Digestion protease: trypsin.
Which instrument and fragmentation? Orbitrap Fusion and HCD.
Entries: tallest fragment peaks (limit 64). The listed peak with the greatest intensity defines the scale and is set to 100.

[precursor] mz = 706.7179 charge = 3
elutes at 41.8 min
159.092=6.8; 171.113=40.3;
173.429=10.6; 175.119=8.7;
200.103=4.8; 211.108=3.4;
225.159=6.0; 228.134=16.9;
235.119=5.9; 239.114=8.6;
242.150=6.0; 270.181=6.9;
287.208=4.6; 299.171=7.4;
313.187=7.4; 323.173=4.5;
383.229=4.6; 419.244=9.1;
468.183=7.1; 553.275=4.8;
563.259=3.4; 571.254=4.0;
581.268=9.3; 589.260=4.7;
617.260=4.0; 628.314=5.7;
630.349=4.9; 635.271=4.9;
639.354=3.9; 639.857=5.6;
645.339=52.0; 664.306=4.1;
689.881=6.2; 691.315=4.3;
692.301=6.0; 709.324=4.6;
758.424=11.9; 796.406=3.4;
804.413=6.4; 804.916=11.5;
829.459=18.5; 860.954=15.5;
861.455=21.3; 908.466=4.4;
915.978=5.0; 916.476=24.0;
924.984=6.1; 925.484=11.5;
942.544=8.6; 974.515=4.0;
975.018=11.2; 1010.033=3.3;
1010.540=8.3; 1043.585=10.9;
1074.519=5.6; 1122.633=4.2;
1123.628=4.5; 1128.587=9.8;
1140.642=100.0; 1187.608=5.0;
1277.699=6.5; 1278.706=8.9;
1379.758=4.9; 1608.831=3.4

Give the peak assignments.
y1 +R (175.119); y3 +LM (419.244); y5 +PE (645.339); y5++ (323.173); y6 +I (758.424); y7 +A (829.459); y8 +L (942.544); y9 +T (1043.585); y10 +P (1140.642); y11 +H (1277.699); y11++ (639.354); y12++ +T (689.881); y14++ +ND (804.413); y15++ +L (860.954); y16++ +Q (924.984); y17++ +V (974.515); y18++ +A (1010.033); b2 +VA (171.113); b3 +V (270.181); y5-NH3 (628.314); y10-H2O (1122.633); y11-H2O++ (630.349); y16-H2O++ (915.978); y16-NH3++ (916.476); VQ internal (228.134); HP internal (235.119); TH internal (239.114); QL internal (242.150); AVQ internal (299.171); PTLA internal (383.229); NDTH internal (468.183); y11++ iso1 (639.857); y14++ iso1 (804.916); y15++ iso1 (861.455); y16++ iso1 (925.484); y10-H2O iso1 (1123.628); y11 iso1 (1278.706)

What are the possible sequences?
1) VAVQLNDTHPTLAIPELMR [99%]

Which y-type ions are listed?
y1, y3, y5, y6, y7, y8, y9, y10, y11, y12, y14, y15, y16, y17 and y18.